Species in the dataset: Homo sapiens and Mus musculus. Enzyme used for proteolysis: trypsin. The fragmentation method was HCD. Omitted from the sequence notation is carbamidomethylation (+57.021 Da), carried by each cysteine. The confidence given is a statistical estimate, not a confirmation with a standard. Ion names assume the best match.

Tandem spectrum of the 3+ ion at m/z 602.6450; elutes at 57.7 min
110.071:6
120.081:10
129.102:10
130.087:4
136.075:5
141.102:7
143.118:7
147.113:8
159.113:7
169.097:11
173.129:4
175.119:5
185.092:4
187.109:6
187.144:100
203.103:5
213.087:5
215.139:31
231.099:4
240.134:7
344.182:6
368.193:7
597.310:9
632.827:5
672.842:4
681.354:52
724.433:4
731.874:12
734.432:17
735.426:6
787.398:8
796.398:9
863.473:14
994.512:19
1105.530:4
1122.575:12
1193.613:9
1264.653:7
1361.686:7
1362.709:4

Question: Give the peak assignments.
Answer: 147.113 y1 +K, 734.432 y6, 863.473 y7 +E, 994.512 y8 +M, 1122.575 y9 +Q, 1193.613 y10 +A, 597.310 y10++, 1264.653 y11 +A, 632.827 y11++, 1361.686 y12 +P, 681.354 y12++, 731.874 y13++ +T, 796.398 y14++ +E, 215.139 b2 +TL, 344.182 b3 +E, 129.102 y1-H2O, 130.087 y1-NH3, 672.842 y12-NH3++, 787.398 y14-H2O++, 187.144 a2, 141.102 PA-CO internal, 169.097 PA internal, 203.103 ET-CO internal, 213.087 ET-H2O internal, 231.099 ET internal, 240.134 PAA internal, 368.193 PAAQ internal, 120.081 imm(F)

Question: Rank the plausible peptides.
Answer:
- TLETPAAQMEGFLNRK, probability 99%